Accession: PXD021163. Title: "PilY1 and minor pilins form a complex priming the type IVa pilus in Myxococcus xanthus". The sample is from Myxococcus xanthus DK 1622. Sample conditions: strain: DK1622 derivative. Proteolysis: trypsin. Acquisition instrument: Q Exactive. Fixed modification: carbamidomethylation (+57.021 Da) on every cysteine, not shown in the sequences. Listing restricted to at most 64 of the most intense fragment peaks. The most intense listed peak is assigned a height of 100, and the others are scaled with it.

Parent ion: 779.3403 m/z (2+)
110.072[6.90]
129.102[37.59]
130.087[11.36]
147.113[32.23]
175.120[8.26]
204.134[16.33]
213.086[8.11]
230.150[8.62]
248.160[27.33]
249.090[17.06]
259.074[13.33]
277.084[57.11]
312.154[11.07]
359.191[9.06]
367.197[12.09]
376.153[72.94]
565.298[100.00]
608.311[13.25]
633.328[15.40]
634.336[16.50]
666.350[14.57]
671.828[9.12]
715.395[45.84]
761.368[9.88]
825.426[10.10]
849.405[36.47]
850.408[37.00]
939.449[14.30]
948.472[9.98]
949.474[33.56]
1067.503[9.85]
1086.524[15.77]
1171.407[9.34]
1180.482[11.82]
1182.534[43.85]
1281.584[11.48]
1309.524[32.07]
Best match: M[Oxidation]EVDQDSATPTYGK
Assignment confidence: secure
Mods: oxidation on M1 | Elemental formula: C64H100N16O27S | Calculated mass: 1556.6665 Da | Precursor mass error: -0.3 ppm | Bond coverage: 9 of 13 | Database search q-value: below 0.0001 | Protein: DNA-directed RNA polymerase subunit alpha (rpoA, Q1D748) | Protein's organism: Myxococcus xanthus | Order not fixed by the main ion series: M1-E2, D6-A8, P10-T11
Assigned peaks: 129.102 (y1-H2O) | 130.087 (y1-NH3) | 147.113 (y1) | 204.134 (y2) | 213.086 (b2-CH4SO) | 249.090 (a2) | 259.074 (b2-H2O) | 277.084 (b2) | 312.154 (b3-CH4SO) | 367.197 (y3) | 376.153 (b3) | 565.298 (y5) | 666.350 (y6) | 939.449 (y9) | 1067.503 (y10) | 1182.534 (y11) | 1281.584 (y12)
Another precursor seems to contribute: LTGGAAHVTDVSNASR [z=2] - 175.120 (y1) | 608.311 (b7) | 633.328 (y6) | 849.405 (y8) | 948.472 (y9)